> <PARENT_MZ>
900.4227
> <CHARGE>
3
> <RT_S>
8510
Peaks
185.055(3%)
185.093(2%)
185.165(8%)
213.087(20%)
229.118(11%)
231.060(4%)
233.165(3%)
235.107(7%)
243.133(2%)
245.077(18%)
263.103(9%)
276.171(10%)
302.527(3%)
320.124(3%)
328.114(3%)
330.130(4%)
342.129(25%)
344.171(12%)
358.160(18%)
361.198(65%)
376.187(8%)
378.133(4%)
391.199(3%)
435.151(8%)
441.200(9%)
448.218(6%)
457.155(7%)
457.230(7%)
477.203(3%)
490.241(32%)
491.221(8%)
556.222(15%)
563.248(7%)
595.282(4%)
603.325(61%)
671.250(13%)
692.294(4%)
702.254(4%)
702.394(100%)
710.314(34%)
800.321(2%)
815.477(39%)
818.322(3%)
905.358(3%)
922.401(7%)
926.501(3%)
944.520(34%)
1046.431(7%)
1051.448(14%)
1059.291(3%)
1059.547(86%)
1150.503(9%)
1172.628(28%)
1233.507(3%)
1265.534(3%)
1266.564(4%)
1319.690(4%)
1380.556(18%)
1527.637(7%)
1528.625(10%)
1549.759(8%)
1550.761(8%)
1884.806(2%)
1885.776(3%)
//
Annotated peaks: 361.198 [y2], 490.241 [y3], 603.325 [y4], 702.394 [y5], 815.477 [y6], 944.520 [y7], 1059.547 [y8], 1172.628 [y9], 1319.690 [y10], 1549.759 [y12], 276.171 [b2], 391.199 [b3], 448.218 [b4], 595.282 [b5], 710.314 [b6], 922.401 [b8], 1051.448 [b9], 1150.503 [b10], 1265.534 [b11], 1380.556 [b12], 1527.637 [b13], 344.171 [y2-NH3], 926.501 [y7-H2O], 905.358 [b8-NH3], 185.093 [int(DP-CO)], 213.087 [int(DP)], 229.118 [int(EV)], 231.060 [int(DD)], 235.107 [int(FD-CO)], 243.133 [int(EI)], 245.077 [int(DE)], 263.103 [int(FD)], 320.124 [int(DGF)], 328.114 [int(DPD)], 330.130 [int(VDD)], 342.129 [int(PDE)], 358.160 [int(LDE)], 376.187 [int(DFL)], 435.151 [int(DGFD)], 441.200 [int(PDEV)], 457.155 [int(DPDE)], 457.230 [int(DEIV)], 556.222 [int(PDEVD)], 671.250 [int(PDEVDD)], 1550.761 [y12 iso1]
Suggested sequence: FKDGFDPDEVDDFLDEIVIEWR
Posterior probability: 99%
Other possibilities: none in contention
PTMs: none; Formula: C124H175N27O41; Precursor mass error: +0.9 ppm; Intensity explained: 91%; Bond coverage: 18 of 21; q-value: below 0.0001; Observed mass: 2698.246 Da; Residues the ladder does not order: F1-K2, P7-D8, W21-R22

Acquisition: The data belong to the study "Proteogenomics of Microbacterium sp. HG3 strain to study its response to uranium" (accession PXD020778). Material from Microbacterium sp. was analysed. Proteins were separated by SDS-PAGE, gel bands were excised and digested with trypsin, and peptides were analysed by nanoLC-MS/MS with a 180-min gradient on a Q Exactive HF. Conditions of this sample: strain: HG3. Digestion protease: trypsin. Run on Q Exactive HF.